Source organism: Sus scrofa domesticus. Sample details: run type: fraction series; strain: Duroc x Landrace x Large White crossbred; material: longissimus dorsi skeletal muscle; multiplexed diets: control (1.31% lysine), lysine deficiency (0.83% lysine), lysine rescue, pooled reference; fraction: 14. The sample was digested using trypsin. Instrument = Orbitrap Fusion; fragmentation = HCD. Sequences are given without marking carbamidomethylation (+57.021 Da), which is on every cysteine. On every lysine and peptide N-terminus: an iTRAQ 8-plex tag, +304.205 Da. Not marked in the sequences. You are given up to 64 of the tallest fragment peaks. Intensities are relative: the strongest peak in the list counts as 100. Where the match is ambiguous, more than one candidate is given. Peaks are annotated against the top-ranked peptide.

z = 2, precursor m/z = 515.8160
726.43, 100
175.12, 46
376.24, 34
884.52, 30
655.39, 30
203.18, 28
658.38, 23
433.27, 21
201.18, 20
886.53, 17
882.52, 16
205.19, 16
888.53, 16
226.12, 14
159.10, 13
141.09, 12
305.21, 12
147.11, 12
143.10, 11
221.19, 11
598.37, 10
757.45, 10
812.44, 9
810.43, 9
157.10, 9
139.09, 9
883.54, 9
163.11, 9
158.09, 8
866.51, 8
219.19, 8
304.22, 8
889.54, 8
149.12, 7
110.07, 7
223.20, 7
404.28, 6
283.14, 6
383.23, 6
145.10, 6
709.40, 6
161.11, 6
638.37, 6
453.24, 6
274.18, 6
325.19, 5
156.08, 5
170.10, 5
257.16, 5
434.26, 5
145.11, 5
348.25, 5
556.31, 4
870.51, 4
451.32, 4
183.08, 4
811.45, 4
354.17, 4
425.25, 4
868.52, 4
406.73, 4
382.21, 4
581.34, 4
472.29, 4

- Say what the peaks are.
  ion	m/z
y1-17	158.09
y1	175.12
y2-17	257.16
y2	274.18
internal PQV	325.19
a1	348.25
b1	376.24
internal GPQV	382.21
b2	433.27
y5-17	581.34
y5	598.37
y6-17	638.37
y6	655.39
b4	658.38
b5	757.45

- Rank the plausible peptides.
  AGPQVVR
Estimated confidence: 0.95

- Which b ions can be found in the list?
  b1, b2, b4 and b5.